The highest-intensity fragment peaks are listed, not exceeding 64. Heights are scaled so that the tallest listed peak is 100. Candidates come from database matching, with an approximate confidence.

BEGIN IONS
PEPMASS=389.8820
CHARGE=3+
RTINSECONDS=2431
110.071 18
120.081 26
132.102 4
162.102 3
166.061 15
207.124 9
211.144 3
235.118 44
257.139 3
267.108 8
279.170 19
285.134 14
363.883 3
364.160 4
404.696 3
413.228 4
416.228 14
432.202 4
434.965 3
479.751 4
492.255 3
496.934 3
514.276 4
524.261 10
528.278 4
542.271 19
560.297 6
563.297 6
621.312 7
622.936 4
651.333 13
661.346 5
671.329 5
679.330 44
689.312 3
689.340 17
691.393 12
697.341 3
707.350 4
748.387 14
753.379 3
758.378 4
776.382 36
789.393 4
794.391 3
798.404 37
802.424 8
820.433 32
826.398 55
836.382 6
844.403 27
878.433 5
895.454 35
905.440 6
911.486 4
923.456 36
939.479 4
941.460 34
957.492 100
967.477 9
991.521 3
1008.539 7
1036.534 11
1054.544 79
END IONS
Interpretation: LPHEKFHFL
Assignment confidence: 0.99
Formula: C58H82N14O12
Monoisotopic mass: 1166.6237 Da
Share of listed intensity explained: 45%
Bond coverage: 8 of 8
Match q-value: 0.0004
Source protein: Nischarin (NISCH, Q9Y2I1)
Protein positions: 987-995
Organism: Homo sapiens
Observed mass: 1166.624 Da
Assignments:
110.071	immonium H
120.081	immonium F
132.102	y_1
211.144	b_2
279.170	y_2
364.160	int. PHE
413.228	int. KFH
416.228	y_3
432.202	int. FHF
492.255	int. PHEK
542.271	int. HEKF
560.297	int. KFHF
563.297	y_4
691.393	y_5
776.382	int. PHEKFH
802.424	y_6-H2O
820.433	y_6
939.479	y_7-H2O
957.492	y_7
1008.539	a_8
1036.534	b_8
1054.544	y_8

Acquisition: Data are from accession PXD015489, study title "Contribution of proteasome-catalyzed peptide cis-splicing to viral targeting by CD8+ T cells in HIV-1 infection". This sample is of Homo sapiens origin. Protease digestion: not performed. MS used: Orbitrap Fusion Lumos.